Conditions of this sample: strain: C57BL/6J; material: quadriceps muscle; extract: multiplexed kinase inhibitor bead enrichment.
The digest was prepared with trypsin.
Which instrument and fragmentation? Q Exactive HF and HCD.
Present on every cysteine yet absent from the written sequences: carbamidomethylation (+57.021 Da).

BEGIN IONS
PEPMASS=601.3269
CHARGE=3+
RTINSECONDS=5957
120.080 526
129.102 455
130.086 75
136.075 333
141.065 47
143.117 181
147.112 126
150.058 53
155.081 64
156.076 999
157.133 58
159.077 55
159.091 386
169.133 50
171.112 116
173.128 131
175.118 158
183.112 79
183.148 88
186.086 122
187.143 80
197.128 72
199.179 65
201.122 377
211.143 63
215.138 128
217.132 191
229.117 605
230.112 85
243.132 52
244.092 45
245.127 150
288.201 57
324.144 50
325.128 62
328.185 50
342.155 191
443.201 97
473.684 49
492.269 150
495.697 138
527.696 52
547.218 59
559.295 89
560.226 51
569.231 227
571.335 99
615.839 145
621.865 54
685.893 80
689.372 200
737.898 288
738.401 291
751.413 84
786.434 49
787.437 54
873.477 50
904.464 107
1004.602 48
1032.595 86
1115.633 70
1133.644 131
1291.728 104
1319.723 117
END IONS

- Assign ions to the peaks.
  immonium F 120.080
internal IG-28 143.117
y1 156.076
immonium W 159.091
internal VP-28 169.133
internal IG 171.112
internal VP 197.128
a2 201.122
internal PF-28 217.132
b2 229.117
internal PF 245.127
y2-18 324.144
b3 328.185
y2 342.155
y3 443.201
y13^3+ 492.269
y10^2+ 559.295
internal PFIGR 571.335
y11^2+ 615.839
y12^2+ 689.372
y13^2+ 737.898
y13^2+ isotope 738.401
y14^2+ 787.437
y8 904.464

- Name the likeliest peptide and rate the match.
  {"IDVPFIGRPPPAVTWH": 0.99}